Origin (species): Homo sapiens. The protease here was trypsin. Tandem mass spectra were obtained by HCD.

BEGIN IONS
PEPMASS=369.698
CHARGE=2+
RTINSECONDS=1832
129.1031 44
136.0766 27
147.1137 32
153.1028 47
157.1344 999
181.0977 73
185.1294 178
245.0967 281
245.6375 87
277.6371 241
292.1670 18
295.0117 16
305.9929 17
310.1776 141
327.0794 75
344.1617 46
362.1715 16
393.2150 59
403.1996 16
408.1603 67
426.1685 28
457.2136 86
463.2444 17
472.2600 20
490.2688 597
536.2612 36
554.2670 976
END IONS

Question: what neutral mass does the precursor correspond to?
737.381 Da, which is the difference m/z − 1.00728 multiplied by 2.

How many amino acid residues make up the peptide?
Residues: 6.

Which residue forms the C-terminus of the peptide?
K = lysine.

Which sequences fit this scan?
AIPM(ox)YK
Chance of being right: 95%
Alternatives: -

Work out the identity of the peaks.
y(1) at 147.1137 | y(2) at 310.1776 | y(3) at 457.2136 | y(4) at 554.2670 | y(4)++ at 277.6371 | b(2) at 185.1294 | y(1)-H2O at 129.1031 | y(2)-H2O at 292.1670 | y(3)-CH4SO at 393.2150 | y(4)-CH4SO at 490.2688 | y(4)-CH4SO++ at 245.6375 | a(2) at 157.1344 | int PM(ox) at 245.0967 | int PM(ox)Y at 408.1603 | imm Y at 136.0766